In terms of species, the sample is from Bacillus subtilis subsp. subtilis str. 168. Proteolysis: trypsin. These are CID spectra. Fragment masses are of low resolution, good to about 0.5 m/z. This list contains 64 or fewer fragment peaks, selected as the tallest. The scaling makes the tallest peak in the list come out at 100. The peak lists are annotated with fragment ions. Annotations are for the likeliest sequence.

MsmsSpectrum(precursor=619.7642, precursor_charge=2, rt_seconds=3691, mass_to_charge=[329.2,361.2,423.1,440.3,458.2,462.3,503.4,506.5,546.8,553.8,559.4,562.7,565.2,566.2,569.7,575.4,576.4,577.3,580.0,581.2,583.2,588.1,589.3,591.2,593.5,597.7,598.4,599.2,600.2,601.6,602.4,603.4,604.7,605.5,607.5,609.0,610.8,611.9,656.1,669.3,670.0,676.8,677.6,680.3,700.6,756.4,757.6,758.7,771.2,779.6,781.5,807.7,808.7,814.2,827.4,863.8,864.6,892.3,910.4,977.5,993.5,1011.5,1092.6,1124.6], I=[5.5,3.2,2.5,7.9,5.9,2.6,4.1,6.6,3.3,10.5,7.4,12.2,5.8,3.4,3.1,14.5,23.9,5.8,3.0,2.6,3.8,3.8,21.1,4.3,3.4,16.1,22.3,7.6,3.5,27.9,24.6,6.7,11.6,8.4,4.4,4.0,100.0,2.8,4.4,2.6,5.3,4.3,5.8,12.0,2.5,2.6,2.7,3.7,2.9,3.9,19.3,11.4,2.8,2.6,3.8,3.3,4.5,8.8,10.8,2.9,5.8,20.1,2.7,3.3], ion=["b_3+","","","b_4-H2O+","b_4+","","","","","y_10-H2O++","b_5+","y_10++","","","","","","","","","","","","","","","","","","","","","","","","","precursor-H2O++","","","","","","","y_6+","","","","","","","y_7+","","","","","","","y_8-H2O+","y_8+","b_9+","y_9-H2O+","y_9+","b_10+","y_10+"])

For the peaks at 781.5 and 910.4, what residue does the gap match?
A difference of 128.9 is observed; it matches glutamate (E), residue mass 129.0.

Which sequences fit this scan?
[+43.0058]-ALTETDGDMDK
Certainty: 0.85
Alternatives: none close

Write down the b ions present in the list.
b3, b4, b5, b9 and b10.

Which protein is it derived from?
Elongation factor Ts (tsf, P80700), residues 25 to 35.